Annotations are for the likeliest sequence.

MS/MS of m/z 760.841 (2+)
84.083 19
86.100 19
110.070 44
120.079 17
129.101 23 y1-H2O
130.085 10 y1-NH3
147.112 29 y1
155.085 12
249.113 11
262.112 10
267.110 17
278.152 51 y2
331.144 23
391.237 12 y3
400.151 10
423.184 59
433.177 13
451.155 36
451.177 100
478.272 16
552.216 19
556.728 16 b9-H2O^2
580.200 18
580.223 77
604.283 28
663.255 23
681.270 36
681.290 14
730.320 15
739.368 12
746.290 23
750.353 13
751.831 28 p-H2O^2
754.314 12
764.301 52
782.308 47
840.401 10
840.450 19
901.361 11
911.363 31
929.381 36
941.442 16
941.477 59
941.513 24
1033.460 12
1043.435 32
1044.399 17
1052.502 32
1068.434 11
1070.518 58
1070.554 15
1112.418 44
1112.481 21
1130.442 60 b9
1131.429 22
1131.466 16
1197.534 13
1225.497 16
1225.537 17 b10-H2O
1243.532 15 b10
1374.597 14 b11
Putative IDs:
1. DQDEEDRELIMK (confidence 90%)
Mods: none | Theoretical neutral mass: 1519.6824 Da | Cleavages seen: 3 of 11 | Neutral mass: 1519.667 Da | Stretches of unproven order: D1-L9

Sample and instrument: Sample: Homo sapiens. The sample: material: induced pluripotent stem cells; strain: 32R1-P32. Protein digestion was performed with trypsin. Instrument: TripleTOF 5600.